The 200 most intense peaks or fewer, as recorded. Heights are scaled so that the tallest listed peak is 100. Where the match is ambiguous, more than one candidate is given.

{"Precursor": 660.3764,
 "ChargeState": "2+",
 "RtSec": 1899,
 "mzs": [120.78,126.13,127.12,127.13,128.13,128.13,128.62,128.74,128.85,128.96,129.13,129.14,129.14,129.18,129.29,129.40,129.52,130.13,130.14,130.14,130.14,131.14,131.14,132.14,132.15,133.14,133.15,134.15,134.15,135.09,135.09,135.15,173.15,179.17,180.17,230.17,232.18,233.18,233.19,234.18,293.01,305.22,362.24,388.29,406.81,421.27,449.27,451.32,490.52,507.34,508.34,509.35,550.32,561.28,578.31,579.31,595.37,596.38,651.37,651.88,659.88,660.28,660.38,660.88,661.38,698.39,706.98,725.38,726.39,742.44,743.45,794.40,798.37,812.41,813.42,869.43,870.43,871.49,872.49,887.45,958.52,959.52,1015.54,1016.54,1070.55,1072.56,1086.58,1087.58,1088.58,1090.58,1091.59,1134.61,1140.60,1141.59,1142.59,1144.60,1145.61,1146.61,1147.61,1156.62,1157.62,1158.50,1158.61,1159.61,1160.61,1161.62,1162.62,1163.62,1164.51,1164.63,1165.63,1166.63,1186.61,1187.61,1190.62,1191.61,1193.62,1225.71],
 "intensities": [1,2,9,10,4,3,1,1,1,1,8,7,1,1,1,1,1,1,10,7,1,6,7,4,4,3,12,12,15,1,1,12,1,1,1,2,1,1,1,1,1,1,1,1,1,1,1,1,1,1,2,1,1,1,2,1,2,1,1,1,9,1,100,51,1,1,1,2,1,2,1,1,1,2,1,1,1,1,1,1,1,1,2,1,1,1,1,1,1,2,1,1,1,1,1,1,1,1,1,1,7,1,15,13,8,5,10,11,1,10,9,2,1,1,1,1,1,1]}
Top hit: (tmtpro)-GSEFSGK(tmtpro), confident, 99%
Elemental formula: C46[13C]14H96N10[15N]4O18
Calculated monoisotopic mass: 1318.7378 Da
Precursor mass error: +0.3 ppm
Matched intensity: 71%
Bond coverage: 6 of 6
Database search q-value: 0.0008
Residues whose order the peaks leave open: none
Marked peaks:
mz,ion
660.38,p²⁺
660.88,p²⁺ M+1
134.15,reporter
133.15,reporter
135.15,reporter
134.15,reporter
127.13,reporter
130.14,reporter
127.12,reporter
129.13,reporter
131.14,reporter
130.14,reporter
129.14,reporter
131.14,reporter
132.15,reporter
128.13,reporter
132.14,reporter
128.13,reporter
133.14,reporter
742.44,y4
725.38,b4
126.13,reporter
812.41,b5
578.31,b3
508.34,y2
595.37,y3
651.37,p-H2O²⁺
451.32,y1
958.52,y6
305.22,cleaved tag
871.49,y5
449.27,b2
661.38,p²⁺ M+2
869.43,b6
596.38,y3 M+1
550.32,a3
726.39,b4 M+1
362.24,b1
130.14,reporter
813.42,b5 M+1
129.14,reporter
579.31,b3 M+1
130.13,reporter
743.45,y4 M+1
651.88,p-H2O²⁺ M+1
959.52,y6 M+1
509.35,y2 M+1
870.43,b6 M+1
421.27,a2
794.40,b5-H2O
872.49,y5 M+1

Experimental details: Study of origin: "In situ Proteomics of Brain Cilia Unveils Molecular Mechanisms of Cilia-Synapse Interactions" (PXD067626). Source species: Mus musculus. Enzymatic digestion was performed using trypsin. Fragmentation was done with HCD.